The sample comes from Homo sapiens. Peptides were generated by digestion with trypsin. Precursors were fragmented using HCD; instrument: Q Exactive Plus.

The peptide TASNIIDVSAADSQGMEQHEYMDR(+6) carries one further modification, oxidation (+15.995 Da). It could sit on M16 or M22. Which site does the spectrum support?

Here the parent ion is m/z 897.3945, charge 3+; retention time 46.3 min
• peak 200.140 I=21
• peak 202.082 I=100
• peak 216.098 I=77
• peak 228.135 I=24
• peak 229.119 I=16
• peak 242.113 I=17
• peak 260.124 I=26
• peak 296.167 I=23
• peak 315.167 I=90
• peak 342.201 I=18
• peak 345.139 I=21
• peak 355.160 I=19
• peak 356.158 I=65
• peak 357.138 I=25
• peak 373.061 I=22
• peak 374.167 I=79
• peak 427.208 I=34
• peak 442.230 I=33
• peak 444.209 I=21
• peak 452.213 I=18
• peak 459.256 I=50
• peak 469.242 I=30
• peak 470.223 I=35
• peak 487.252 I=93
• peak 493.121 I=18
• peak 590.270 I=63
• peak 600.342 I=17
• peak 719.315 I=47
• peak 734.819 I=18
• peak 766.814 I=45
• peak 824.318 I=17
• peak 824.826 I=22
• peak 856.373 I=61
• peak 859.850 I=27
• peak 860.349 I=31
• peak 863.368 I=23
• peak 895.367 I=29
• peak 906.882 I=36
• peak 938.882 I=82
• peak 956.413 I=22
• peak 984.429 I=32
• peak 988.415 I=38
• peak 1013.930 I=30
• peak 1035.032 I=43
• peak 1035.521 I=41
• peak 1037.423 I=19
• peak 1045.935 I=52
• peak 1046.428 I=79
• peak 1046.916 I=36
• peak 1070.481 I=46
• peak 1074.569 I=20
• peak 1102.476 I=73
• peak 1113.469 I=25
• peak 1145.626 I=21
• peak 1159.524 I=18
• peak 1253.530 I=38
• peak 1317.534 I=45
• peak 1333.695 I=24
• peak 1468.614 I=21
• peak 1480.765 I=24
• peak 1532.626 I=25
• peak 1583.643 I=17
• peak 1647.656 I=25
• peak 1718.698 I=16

M16 bears the modification, and the peptide is TASNIIDVSAADSQGM(ox)EQHEYMDR(+6). y_4 at 590.270, y_5 at 719.315 and y_6 at 856.373: consistent with M16, not with M22.

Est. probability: 99%
Fragment assignments: int. NI-CO = 200.140; int. SN = 202.082; int. SQ = 216.098; int. NI = 228.135; int. ID = 229.119; b_3-H2O = 242.113; b_3 = 260.124; y_2 = 296.167; int. SNI = 315.167; int. IID = 342.201; int. SAAD = 345.139; b_4-H2O = 356.158; b_4-NH3 = 357.138; b_4 = 374.167; y_3 = 427.208; a_5 = 459.256; b_5-H2O = 469.242; b_5-NH3 = 470.223; b_5 = 487.252; y_4 = 590.270; b_6 = 600.342; y_5 = 719.315; y_12-CH4SO²⁺ = 734.819; y_12²⁺ = 766.814; y_6 = 856.373; y_14²⁺ = 859.850; y_14²⁺+i = 860.349; y_15-CH4SO²⁺ = 863.368; y_15²⁺ = 895.367; y_16-CH4SO²⁺ = 906.882; y_16²⁺ = 938.882; y_17-CH4SO²⁺ = 956.413; y_7 = 984.429; y_17²⁺ = 988.415; y_18-CH4SO²⁺ = 1013.930; y_18-NH3²⁺ = 1037.423; y_18²⁺ = 1045.935; y_18²⁺+i = 1046.428; y_19²⁺ = 1102.476; y_8 = 1113.469; y_10-CH4SO = 1253.530; y_10 = 1317.534; y_12 = 1532.626; y_13-CH4SO = 1583.643; y_13 = 1647.656; y_14 = 1718.698